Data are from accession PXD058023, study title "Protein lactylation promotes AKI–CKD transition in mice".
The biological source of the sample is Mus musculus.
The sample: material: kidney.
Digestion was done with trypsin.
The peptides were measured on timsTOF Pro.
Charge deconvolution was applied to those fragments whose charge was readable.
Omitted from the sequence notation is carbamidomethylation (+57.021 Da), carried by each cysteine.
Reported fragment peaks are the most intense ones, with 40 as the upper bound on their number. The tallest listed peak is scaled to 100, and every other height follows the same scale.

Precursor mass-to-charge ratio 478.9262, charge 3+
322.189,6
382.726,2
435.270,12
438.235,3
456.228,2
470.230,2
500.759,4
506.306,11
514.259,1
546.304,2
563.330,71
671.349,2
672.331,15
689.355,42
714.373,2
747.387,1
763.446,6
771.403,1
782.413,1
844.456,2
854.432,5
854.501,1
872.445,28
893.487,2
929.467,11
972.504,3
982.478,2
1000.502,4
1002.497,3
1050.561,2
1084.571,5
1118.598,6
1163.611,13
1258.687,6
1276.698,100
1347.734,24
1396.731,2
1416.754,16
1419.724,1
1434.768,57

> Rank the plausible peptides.
SALRDEK[Lactyl]GALFR
Estimated confidence: fairly confident, 90%

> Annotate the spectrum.
322.189 (y(2)) | 435.270 (y(3)) | 506.306 (y(4)) | 563.330 (y(5)) | 763.446 (y(6)) | 1163.611 (y(9)) | 1276.698 (y(10)) | 1347.734 (y(11)) | 672.331 (b(6)) | 872.445 (b(7)) | 929.467 (b(8)) | 1000.502 (b(9)) | 500.759 (b(9)++) | 546.304 (y(5)-NH3) | 438.235 (y(7)-NH3++) | 1258.687 (y(10)-H2O) | 854.432 (b(7)-H2O) | 456.228 (b(8)-H2O++) | 844.456 (a(7)) | 972.504 (a(9)) | 1434.768 (p) | 514.259 (int LRDE)

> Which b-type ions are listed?
b6, b7, b8 and b9.

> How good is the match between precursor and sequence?
By calculation the m/z is 478.9282, which means an error of -4.1 ppm.

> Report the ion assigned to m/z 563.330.
The ion observed at m/z 563.330 is y(5). It represents the last 5 residues (GALFR), charge 1+.

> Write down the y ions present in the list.
y2, y3, y4, y5, y6, y9, y10 and y11.